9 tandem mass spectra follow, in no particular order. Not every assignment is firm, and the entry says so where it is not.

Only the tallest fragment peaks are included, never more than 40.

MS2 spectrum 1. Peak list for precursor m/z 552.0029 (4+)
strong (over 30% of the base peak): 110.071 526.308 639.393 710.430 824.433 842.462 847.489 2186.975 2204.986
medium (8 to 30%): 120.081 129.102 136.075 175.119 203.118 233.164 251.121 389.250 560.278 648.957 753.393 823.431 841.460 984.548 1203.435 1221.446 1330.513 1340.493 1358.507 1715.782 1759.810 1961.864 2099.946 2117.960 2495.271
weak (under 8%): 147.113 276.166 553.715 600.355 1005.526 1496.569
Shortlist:
1. SGVSDHWALDDHHALHLTR plus a calcium ion in place of two protons (+37.947 Da), site not determined (strong)
Source protein: Methylcrotonoyl-CoA carboxylase beta chain, mitochondrial (MCCC2, Q9HCC0) | Residues: 270-288
Ion assignments: 2204.99 -> prec+, 526.31 -> y4+, 110.07 -> imm(H), 639.39 -> y5+, 847.49 -> y7+, 710.43 -> y6+, 1221.45 -> b11+, 1961.86 -> y16+, 389.25 -> y3+, 984.55 -> y8+, 1358.51 -> b12+, 175.12 -> y1+, 1759.81 -> y14+, 2099.95 -> y18-H2O+, 1203.44 -> b11-H2O+, 2117.96 -> y18+, 1330.51 -> a12+, 1340.49 -> b12-H2O+, 553.72 -> b10++, 276.17 -> y2+

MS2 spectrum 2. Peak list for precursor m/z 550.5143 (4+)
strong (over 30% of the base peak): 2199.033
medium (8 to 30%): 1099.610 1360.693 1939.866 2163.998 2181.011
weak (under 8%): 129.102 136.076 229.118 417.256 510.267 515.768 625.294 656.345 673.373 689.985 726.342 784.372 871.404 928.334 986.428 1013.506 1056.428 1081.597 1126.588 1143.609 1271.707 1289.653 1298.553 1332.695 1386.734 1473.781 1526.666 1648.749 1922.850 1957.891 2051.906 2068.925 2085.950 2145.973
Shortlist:
1. LQQEFEDKLEVEQQNKR and a calcium ion in place of two protons (+37.947 Da), position not fixed by the fragments (strong)
Source protein: Unconventional myosin-XVIIIa (MYO18A, Q92614) | Residues: 1389-1405
Ion assignments: 2199.03 -> prec+, 1939.87 -> y15-H2O+, 1957.89 -> y15+, 2068.93 -> y16-NH3+, 1056.43 -> b8+, 2085.95 -> y16+, 928.33 -> b7+, 1013.51 -> y8-NH3+, 1271.71 -> y10+, 1526.67 -> b12+, 1143.61 -> y9+, 673.37 -> y5+, 1126.59 -> y9-NH3+, 1386.73 -> y11+, 1298.55 -> b10+, 515.77 -> y8++, 656.35 -> y5-NH3+, 417.26 -> y3+

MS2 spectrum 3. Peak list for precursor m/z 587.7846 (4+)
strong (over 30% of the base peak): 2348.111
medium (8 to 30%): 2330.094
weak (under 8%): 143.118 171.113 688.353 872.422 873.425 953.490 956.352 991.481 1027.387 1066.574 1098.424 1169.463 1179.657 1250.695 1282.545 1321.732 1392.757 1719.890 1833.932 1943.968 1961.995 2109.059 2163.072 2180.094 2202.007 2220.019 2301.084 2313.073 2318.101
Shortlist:
1. KSESEVEEAAAIIAQRPDNPR, carrying a calcium ion in place of two protons (+37.947 Da) at an undetermined site (weak)
Ion assignments: 2348.11 -> prec+, 2220.02 -> y20+, 1250.70 -> y11+, 1066.57 -> y9+, 1321.73 -> y12+, 1179.66 -> y10+, 1098.42 -> b10+, 1169.46 -> b11+, 953.49 -> y8+, 2202.01 -> y20-H2O+, 1392.76 -> y13+, 1027.39 -> b9+, 1282.55 -> b12+, 956.35 -> b8+

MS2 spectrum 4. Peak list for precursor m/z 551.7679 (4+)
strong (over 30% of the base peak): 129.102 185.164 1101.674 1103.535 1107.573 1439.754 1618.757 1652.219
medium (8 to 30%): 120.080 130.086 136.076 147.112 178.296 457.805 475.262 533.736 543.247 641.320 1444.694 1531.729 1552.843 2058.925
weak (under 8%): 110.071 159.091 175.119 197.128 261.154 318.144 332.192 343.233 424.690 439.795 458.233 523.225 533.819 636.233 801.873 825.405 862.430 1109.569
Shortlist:
1. KQGGSQSSYVLQTEELVANK plus a calcium ion in place of two protons (+37.947 Da), site not determined (weak)
Ion assignments: 129.10 -> y1-H2O+, 1618.76 -> y14+, 1531.73 -> y13+, 136.08 -> imm(Y), 1444.69 -> y12+, 120.08 -> b2-H2O++, 147.11 -> y1+, 2058.93 -> y19-NH3+, 641.32 -> y11++, 130.09 -> y1-NH3+, 458.23 -> b5+, 261.15 -> y2+, 332.19 -> y3+

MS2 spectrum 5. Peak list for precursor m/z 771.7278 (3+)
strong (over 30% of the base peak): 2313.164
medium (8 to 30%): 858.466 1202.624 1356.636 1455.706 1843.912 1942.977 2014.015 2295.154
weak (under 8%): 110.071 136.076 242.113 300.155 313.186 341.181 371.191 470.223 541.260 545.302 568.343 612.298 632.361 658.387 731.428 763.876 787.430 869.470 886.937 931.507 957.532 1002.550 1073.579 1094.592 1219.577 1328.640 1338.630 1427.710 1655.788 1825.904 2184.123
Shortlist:
1. EGLAVAEEALVDHVAELTATPR with a sodium ion in place of a proton (+21.982 Da) (unlocalised) (strong)
Source protein: Unconventional myosin-Ig (MYO1G, B0I1T2) | Residues: 298-319
Ion assignments: 2313.16 -> prec+, 1843.91 -> y17+, 858.47 -> y8+, 1356.64 -> b13+, 2014.02 -> y19+, 1942.98 -> y18+, 1455.71 -> b14+, 1219.58 -> b12+, 957.53 -> y9+, 110.07 -> imm(H), 787.43 -> y7+, 1655.79 -> b16+, 1328.64 -> a13+, 1338.63 -> b13-H2O+, 658.39 -> y6+, 1427.71 -> a14+, 763.88 -> b15++, 300.16 -> b3+, 545.30 -> y5+, 371.19 -> b4+, 886.94 -> y16++, 1094.59 -> y10+, 2184.12 -> y21+, 1825.90 -> y17-H2O+

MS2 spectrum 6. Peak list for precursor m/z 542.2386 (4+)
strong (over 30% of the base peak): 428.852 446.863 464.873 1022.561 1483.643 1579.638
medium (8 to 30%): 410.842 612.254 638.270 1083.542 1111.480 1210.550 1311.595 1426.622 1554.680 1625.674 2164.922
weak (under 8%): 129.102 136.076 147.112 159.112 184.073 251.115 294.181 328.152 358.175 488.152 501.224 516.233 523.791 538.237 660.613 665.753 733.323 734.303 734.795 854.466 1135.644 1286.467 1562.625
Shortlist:
1. SVHC[+57.0215]QAGDTVGEGDLLVELE plus a calcium ion in place of two protons (+37.947 Da), site not determined (very weak)
Ion assignments: 1483.64 -> y14+, 1311.60 -> y12+, 1111.48 -> y10+, 612.25 -> b5+, 1210.55 -> y11+, 1426.62 -> y13+, 1554.68 -> y15+, 159.11 -> a2+

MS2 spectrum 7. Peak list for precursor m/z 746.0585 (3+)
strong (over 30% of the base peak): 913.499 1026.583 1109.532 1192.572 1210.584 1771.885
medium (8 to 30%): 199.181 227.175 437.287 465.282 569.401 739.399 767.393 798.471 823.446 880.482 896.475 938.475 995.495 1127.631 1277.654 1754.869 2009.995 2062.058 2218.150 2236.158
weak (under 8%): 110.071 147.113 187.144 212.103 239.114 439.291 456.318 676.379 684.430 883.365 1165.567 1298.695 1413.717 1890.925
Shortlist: unknown

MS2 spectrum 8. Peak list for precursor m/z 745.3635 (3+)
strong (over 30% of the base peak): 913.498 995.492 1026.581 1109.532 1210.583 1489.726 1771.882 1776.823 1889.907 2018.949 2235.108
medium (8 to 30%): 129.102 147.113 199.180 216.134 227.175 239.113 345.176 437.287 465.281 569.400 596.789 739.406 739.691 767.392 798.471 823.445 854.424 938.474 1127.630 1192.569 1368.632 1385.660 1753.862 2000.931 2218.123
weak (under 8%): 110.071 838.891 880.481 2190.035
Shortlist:
1. SKELTTEIDNNIEQISSYK with a sodium ion in place of a proton (+21.982 Da); the site is not settled (weak)
Ion assignments: 2018.95 -> y17+, 1889.91 -> y16+, 1776.82 -> y15+, 129.10 -> y1-H2O+, 2000.93 -> y17-H2O+, 854.42 -> y7+, 216.13 -> b2+, 147.11 -> y1+, 739.69 -> prec-NH3+++, 345.18 -> b3+

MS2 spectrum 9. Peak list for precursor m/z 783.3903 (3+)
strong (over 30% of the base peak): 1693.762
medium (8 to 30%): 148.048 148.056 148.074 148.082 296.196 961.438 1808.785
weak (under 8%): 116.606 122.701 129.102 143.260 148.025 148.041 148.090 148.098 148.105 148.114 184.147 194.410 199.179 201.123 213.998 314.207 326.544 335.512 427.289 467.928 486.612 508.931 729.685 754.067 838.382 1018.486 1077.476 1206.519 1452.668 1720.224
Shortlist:
1. ISLLLDPGSFVESDMFVEH[+57.0215]R (very weak)
2. ISLLLDPGSFVESDM[+57.0215]FVEHR (very weak)
Ion assignments under the best match: 1693.76 -> y14+, 1808.79 -> y15+, 296.20 -> b3-H2O+, 961.44 -> y16++, 201.12 -> b2+, 314.21 -> b3+, 838.38 -> y14-H2O++, 1206.52 -> y9+, 1077.48 -> y8+, 427.29 -> b4+

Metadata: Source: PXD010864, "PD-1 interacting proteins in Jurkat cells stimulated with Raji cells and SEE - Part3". Taxonomy: Homo sapiens. Affinity purification-mass spectrometry of Twin-Strep-tagged PD-1 expressed in Jurkat T cells to define the PD-1 interactome after contact with Raji B cells, with or without PD-L1 and the superantigen SEE. Cells were lysed before or 2 and 5 min after contact, with untagged PD-1 Jurkat cells as specificity controls, in three biological replicates. The runs here are peak lists from data-dependent runs used for spectral library building. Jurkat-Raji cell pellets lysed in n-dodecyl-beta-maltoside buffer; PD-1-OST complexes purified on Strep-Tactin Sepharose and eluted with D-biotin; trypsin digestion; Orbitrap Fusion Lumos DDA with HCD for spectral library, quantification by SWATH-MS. The sample was digested using trypsin. Data were collected on Orbitrap Fusion Lumos. The software merged each recognised isotope cluster into one peak at charge 1.